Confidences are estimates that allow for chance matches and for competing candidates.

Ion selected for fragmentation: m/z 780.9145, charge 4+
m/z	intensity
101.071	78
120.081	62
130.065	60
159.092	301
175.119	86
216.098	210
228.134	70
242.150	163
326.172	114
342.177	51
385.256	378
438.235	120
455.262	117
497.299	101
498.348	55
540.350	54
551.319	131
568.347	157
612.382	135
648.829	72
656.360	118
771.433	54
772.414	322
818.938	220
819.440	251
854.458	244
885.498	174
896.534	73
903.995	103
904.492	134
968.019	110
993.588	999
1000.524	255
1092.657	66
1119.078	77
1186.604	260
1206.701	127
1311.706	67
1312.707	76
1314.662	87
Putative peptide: SQIKEGKPSWGLPIDAVQWDIC[Carbamidomethyl]NLPLR
P(correct): 99%
Competing matches: none close
PTMs: carbamidomethylation on C22
Elemental formula: C141H222N38O40S
Theoretical neutral mass: 3119.6226 Da
Source protein: tRNA (guanine(6)-N(2))-methyltransferase THUMP3 (THUMPD3, Q9BV44)
Interpreted peaks: y(1) = 175.119; y(3) = 385.256; y(5) = 612.382; y(6) = 772.414; y(7) = 885.498; y(8) = 1000.524; y(9) = 1186.604; y(10) = 1314.662; b(2) = 216.098; b(7) = 771.433; b(12) = 1311.706; b(12)^2 = 656.360; b(15)^2 = 818.938; b(16)^2 = 854.458; b(17)^2 = 903.995; b(18)^2 = 968.019; y(10)-H2O^2 = 648.829; internal-VQ = 228.134; internal-QI = 242.150; internal-PID = 326.172; imm Q = 101.071; imm W = 159.092; b(15)^2+i = 819.440; b(17)^2+i = 904.492; b(12)+i = 1312.707

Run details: Species: Homo sapiens. Experimental condition: extract: whole proteome; method: triplex SILAC (light/medium/heavy), basic reversed-phase fractionation, Q Exactive; silac mix: light DMSO, medium lenalidomide 1 uM, heavy lenalidomide 10 uM; fraction: 05. Proteins were cut into peptides with trypsin. Peptide fragmentation: HCD.